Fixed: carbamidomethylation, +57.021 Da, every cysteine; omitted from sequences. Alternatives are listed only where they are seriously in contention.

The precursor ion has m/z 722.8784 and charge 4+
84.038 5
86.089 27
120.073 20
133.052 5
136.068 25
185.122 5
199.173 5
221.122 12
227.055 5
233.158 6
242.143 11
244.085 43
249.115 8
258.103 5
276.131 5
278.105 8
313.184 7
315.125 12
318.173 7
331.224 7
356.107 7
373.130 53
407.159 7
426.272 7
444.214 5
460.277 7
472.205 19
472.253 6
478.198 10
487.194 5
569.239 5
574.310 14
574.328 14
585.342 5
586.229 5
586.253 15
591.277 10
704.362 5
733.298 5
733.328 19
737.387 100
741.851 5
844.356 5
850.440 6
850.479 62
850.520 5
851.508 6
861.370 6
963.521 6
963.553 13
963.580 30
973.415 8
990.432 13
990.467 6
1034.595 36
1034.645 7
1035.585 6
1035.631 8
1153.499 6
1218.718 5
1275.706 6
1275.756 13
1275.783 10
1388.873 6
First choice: DQEVNFQEYVTFLGALALIYNEALK
Confidence: 0.99
PTMs: none
Monoisotopic mass: 2887.4644 Da
Explained intensity: 51%
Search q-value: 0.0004
Protein's organism: Homo sapiens
Ions assigned:
356.107 → b3-NH3+
373.130 → b3+
407.159 → int. YNE
444.214 → a4+
460.277 → y4+
472.205 → b4+
478.198 → int. YNEA
574.328 → y5+
586.253 → b5+
733.328 → b6+
737.387 → y6+
844.356 → b7-NH3+
850.479 → y7+
861.370 → b7+
963.553 → y8+
973.415 → b8-NH3+
990.432 → b8+
1034.595 → y9+
1153.499 → b9+
1218.718 → y11+
1275.756 → y12+

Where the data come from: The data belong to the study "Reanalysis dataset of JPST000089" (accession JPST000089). The sample is from Homo sapiens. Sample conditions: strain: TIG-120; material: dermal fibroblast cells. The peptides come from proteins digested with trypsin. MS used: TripleTOF 5600.